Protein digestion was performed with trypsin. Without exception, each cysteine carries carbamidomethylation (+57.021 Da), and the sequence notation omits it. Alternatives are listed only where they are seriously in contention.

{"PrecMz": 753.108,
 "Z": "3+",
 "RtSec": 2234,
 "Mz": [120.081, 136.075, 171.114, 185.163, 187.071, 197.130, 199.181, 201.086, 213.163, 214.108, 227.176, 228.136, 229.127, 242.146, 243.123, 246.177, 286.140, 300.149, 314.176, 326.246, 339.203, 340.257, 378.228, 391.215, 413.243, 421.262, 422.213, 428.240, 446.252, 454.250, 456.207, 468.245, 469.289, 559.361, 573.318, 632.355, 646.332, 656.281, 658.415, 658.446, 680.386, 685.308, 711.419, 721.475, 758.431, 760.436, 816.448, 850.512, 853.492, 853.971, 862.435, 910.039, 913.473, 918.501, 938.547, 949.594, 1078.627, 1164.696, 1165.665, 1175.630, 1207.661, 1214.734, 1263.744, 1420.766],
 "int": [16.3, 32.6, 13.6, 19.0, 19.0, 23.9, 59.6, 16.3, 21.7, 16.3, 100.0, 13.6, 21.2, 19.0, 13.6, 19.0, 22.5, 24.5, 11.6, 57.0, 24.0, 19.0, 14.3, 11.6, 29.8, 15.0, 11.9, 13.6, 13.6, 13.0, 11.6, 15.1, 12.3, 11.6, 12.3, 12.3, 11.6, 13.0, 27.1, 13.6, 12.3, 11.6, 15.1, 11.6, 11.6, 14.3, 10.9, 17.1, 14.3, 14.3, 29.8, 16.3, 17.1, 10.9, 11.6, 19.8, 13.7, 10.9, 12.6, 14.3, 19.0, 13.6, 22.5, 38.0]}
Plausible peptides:
#1 ILVLLGEVGGVEEYKVIEAVK | fairly confident
Modified residues: none | Explained intensity: 35% | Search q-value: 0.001 | Observed mass: 2256.302 Da
Assigned peaks: y2 = 246.177, y6 = 658.415, y9 = 1078.627, y10 = 1207.661, y13 = 1420.766, y14^2+ = 760.436, b2 = 227.176, b3 = 326.246, a2 = 199.181, internal GEV = 286.140, internal LLGE = 413.243, Y immonium = 136.075